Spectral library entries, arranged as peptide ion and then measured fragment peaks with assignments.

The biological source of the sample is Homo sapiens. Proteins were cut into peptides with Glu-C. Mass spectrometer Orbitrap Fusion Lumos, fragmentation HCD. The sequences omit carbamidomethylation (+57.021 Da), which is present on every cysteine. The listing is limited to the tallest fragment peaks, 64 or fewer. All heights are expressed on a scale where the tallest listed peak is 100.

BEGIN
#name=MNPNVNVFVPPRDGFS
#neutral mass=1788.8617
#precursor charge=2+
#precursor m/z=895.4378
1. 104.053 2 [imm. M]
2. 110.071 6
3. 120.081 5 [imm. F]
4. 129.102 13
5. 136.076 4
6. 148.060 5
7. 173.128 2
8. 178.250 10
9. 178.260 16
10. 183.149 2
11. 184.108 2 [internal NP-CO]
12. 201.123 2
13. 211.145 3
14. 212.103 17 [internal NP]
15. 231.098 2
16. 245.113 3
17. 246.091 8 [b(2)]
18. 283.177 4
19. 311.172 16 [internal PNV]
20. 361.187 4 [internal NVF]
21. 397.219 3
22. 408.188 4
23. 425.215 13 [internal NPNV]
24. 440.162 3 [b(4)-NH3]
25. 457.187 3 [b(4)]
26. 496.287 3
27. 498.280 3
28. 507.257 3
29. 524.283 11 [internal PNVNV]
30. 539.230 4 [b(5)-NH3]
31. 556.256 5 [b(5)]
32. 581.268 3 [y(5)]
33. 654.326 3
34. 659.289 6
35. 671.350 5 [internal PNVNVF]
36. 678.321 4 [y(6)]
37. 752.340 4 [b(7)-NH3]
38. 757.361 3 [y(7)-H2O]
39. 758.354 6 [y(7)-NH3]
40. 769.367 4 [b(7)]
41. 771.421 2
42. 773.399 3
43. 775.374 100 [y(7)]
44. 803.365 3
45. 803.863 4
46. 822.965 4
47. 831.970 8
48. 874.447 14 [y(8)]
49. 887.484 5
50. 887.980 7
51. 968.519 2
52. 1021.511 34 [y(9)]
53. 1120.579 9 [y(10)]
54. 1121.581 10 [y(10) isotope]
55. 1178.659 3
56. 1181.619 4
57. 1234.622 26 [y(11)]
58. 1235.625 30 [y(11) isotope]
59. 1333.693 6 [y(12)]
60. 1334.695 7 [y(12) isotope]
61. 1447.732 2 [y(13)]
62. 1448.732 4 [y(13) isotope]
63. 1544.781 3 [y(14)]
64. 1545.789 6
END
P(correct): 99%

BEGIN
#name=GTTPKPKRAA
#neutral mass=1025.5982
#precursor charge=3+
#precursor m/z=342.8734
1. 84.045 12
2. 84.081 32 [imm. K-NH3]
3. 85.028 3
4. 86.060 11
5. 91.058 7
6. 96.045 6
7. 102.055 3
8. 110.071 12
9. 113.071 17
10. 115.087 3
11. 127.087 4
12. 129.102 77
13. 130.050 4
14. 130.086 6
15. 131.082 17 [a(2)]
16. 139.087 3
17. 141.066 6 [b(2)-H2O]
18. 153.102 3
19. 155.081 3
20. 157.097 3
21. 159.076 8 [b(2)]
22. 163.075 2
23. 167.082 3
24. 171.113 6
25. 175.108 3
26. 178.253 8
27. 180.077 2
28. 181.097 3
29. 196.108 3
30. 199.108 2
31. 214.119 3
32. 226.155 24
33. 242.114 4 [b(3)-H2O]
34. 271.674 7 [y(5) 2+]
35. 284.180 5
36. 288.181 3
37. 288.514 3
38. 303.188 3
39. 306.184 5
40. 309.192 3
41. 311.859 8
42. 313.190 2
43. 317.193 4 [y(3)]
44. 326.985 8
45. 327.207 3 [y(6)-NH3 2+]
46. 330.866 3
47. 335.722 11 [y(6) 2+]
48. 344.976 8
49. 344.996 5
50. 348.729 3
51. 361.026 55
52. 375.736 2 [y(7)-NH3 2+]
53. 382.256 3 [internal PKR]
54. 384.248 19 [y(7) 2+]
55. 412.758 7
56. 425.766 2 [y(8)-H2O 2+]
57. 434.772 9 [y(8) 2+]
58. 445.288 6 [y(4)]
59. 458.771 3
60. 471.303 5
61. 525.315 5 [y(5)-NH3]
62. 542.341 100 [y(5)]
63. 670.435 12 [y(6)]
64. 767.486 4 [y(7)]
END
P(correct): 99%